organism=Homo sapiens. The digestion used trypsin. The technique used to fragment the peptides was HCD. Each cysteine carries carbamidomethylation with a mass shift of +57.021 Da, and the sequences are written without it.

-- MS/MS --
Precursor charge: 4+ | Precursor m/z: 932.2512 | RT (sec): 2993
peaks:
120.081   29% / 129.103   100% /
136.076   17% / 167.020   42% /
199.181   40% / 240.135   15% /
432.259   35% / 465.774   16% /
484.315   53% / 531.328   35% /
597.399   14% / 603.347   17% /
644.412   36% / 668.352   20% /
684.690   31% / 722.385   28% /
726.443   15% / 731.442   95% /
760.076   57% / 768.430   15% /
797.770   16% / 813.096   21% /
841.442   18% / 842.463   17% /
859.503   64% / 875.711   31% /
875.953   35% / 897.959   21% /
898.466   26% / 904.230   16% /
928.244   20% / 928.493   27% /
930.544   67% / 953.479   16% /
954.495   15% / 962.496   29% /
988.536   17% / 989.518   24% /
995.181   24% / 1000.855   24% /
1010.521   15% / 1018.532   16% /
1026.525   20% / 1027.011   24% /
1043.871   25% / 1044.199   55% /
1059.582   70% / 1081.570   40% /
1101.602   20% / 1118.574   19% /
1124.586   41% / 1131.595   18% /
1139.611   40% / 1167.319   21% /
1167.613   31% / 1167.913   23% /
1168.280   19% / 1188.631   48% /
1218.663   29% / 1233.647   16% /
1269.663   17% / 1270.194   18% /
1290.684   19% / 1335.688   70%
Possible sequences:
  LLKELEQNANHPHRIEIQNIFEEAQSLVREK | 0.99
Calculated mass: 3724.9649 Da
Precursor mass error: +2.9 ppm
Bonds covered: 17 of 30
Precursor neutral mass: 3724.976 Da
Order not shown by the fragments: Q7-H11, P12-H13, R14-N19, R29-K31
Fragment matches: y3 432.259 | y4 531.328 | y5 644.412 | y6 731.442 | y7 859.503 | y8 930.544 | y8^2 465.774 | y9 1059.582 | y10 1188.631 | y11 1335.688 | y11^2 668.352 | y18^2 1101.602 | y20^2 1218.663 | y25^3 1000.855 | y26^3 1043.871 | y27^3 1081.570 | y28^3 1124.586 | y29^4 875.711 | b4 484.315 | b5 597.399 | b6 726.443 | b11 1290.684 | b19^2 1139.611 | b19^3 760.076 | b20^3 797.770 | y1-18 129.103 | a2 199.181 | imm F 120.081 | y26^3 isotope 1044.199